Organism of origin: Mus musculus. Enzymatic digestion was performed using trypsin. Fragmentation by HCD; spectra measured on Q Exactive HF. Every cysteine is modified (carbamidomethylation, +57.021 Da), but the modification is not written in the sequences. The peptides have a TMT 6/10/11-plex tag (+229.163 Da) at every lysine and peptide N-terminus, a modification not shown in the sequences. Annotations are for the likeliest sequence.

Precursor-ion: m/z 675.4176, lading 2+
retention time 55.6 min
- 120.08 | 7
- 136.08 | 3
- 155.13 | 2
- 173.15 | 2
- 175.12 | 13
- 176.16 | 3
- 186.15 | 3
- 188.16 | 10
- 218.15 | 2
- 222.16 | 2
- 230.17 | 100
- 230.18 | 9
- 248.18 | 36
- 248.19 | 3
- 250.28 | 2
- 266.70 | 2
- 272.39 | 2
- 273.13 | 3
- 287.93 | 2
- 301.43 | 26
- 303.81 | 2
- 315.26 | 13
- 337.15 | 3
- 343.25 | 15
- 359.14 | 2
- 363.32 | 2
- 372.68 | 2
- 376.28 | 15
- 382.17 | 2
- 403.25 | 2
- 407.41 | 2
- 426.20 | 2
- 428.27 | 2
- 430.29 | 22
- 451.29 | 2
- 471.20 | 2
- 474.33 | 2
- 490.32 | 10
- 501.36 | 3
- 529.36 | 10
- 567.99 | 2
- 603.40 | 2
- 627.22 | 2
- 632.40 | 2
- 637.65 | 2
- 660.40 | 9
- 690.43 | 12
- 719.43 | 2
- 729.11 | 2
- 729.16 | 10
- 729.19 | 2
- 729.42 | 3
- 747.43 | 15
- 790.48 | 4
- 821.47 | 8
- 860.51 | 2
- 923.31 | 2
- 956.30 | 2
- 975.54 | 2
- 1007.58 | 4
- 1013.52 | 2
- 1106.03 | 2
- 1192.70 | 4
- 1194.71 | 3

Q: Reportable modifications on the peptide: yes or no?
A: Nope.

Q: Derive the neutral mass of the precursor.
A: Mass (neutral) 1348.821 Da, computed as (m/z − 1.00728) × 2.

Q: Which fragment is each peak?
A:
376.28: y1
490.32: y2
603.40: y3
690.43: y4
821.47: y5
1007.58: y7
343.25: b1
430.29: b2
529.36: b3
660.40: b4
747.43: b5
860.51: b6
729.42: b5-H2O
315.26: a1
501.36: a3
632.40: a4
719.43: a5
230.17: cleaved tag

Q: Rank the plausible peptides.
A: LSVMSINK
How sure: 99%

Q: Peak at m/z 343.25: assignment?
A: mz=343.25; ion=b1; description=the first residue (L), charge 1+

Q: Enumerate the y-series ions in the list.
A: y1, y2, y3, y4, y5 and y7.